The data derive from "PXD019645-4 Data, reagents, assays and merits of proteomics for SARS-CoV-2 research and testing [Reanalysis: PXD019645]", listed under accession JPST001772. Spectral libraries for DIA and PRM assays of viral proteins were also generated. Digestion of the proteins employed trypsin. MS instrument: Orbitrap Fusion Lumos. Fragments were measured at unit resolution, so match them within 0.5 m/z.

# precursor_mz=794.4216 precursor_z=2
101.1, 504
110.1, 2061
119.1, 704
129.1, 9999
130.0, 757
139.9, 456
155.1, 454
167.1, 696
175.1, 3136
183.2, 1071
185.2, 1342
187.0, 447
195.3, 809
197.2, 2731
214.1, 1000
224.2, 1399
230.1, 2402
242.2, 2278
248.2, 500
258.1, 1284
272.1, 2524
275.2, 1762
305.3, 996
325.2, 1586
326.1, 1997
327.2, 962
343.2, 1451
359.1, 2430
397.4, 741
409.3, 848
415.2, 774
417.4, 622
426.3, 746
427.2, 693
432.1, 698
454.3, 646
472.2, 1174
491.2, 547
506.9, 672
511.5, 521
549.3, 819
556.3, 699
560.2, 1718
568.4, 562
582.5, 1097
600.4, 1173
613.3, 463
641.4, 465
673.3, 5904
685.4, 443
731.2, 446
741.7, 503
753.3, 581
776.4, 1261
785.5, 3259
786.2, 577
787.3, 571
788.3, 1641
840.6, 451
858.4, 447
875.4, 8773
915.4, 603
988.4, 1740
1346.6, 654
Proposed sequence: KITQELSDLQQER
Est. probability: 0.99
PTMs: none; Monoisotopic mass: 1586.8264 Da; Backbone bonds with an ion: 9 of 12; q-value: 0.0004; Neutral mass: 1586.829 Da
Marked peaks:
101.1, 504 a1
110.1, 2061 unknown
119.1, 704 unknown
129.1, 9999 unknown
130.0, 757 unknown
139.9, 456 unknown
155.1, 454 unknown
167.1, 696 unknown
175.1, 3136 y1
183.2, 1071 unknown
185.2, 1342 unknown
187.0, 447 unknown
195.3, 809 unknown
197.2, 2731 unknown
214.1, 1000 a2
224.2, 1399 b2-18
230.1, 2402 unknown
242.2, 2278 b2
248.2, 500 unknown
258.1, 1284 unknown
272.1, 2524 unknown
275.2, 1762 unknown
305.3, 996 unknown
325.2, 1586 b3-18
326.1, 1997 b3-17
327.2, 962 unknown
343.2, 1451 b3
359.1, 2430 unknown
397.4, 741 unknown
409.3, 848 unknown
415.2, 774 y3-17
417.4, 622 unknown
426.3, 746 unknown
427.2, 693 unknown
432.1, 698 y3
454.3, 646 b4-17
472.2, 1174 unknown
491.2, 547 unknown
506.9, 672 unknown
511.5, 521 unknown
549.3, 819 unknown
556.3, 699 unknown
560.2, 1718 y4
568.4, 562 unknown
582.5, 1097 unknown
600.4, 1173 b5
613.3, 463 unknown
641.4, 465 unknown
673.3, 5904 y5
685.4, 443 a6
731.2, 446 unknown
741.7, 503 unknown
753.3, 581 unknown
776.4, 1261 unknown
785.5, 3259 prec-18^2
786.2, 577 unknown
787.3, 571 unknown
788.3, 1641 y6
840.6, 451 unknown
858.4, 447 y7-17
875.4, 8773 y7
915.4, 603 b8
988.4, 1740 y8
1346.6, 654 y11